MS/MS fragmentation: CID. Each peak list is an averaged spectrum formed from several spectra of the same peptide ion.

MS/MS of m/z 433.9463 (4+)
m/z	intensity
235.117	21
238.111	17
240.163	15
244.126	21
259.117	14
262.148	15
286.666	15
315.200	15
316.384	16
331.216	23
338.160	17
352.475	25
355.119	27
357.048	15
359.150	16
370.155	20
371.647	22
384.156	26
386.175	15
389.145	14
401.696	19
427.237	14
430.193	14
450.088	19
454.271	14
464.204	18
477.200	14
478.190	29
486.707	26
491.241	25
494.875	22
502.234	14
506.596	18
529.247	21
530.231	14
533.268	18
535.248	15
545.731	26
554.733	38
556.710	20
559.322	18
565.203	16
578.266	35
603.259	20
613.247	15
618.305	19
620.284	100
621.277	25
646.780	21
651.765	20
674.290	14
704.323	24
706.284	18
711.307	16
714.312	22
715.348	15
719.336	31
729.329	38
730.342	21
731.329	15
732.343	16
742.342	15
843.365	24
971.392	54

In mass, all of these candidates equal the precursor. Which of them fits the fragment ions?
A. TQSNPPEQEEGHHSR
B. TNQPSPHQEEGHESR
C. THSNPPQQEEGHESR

Option B, TNQPSPHQEEGHESR. b and y ions matched to peaks: 4 for A, 8 for B and 6 for C.

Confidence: almost certain
Identified fragments:
| m/z | ion |
|---|---|
| 262.148 | y2 |
| 714.312 | y6 |
| 843.365 | y7 |
| 971.392 | y8 |
| 554.733 | y9++ |
| 370.155 | y9+++ |
| 646.780 | y11++ |
| 603.259 | b11++ |
| 477.200 | y8-H2O++ |
| 545.731 | y9-H2O++ |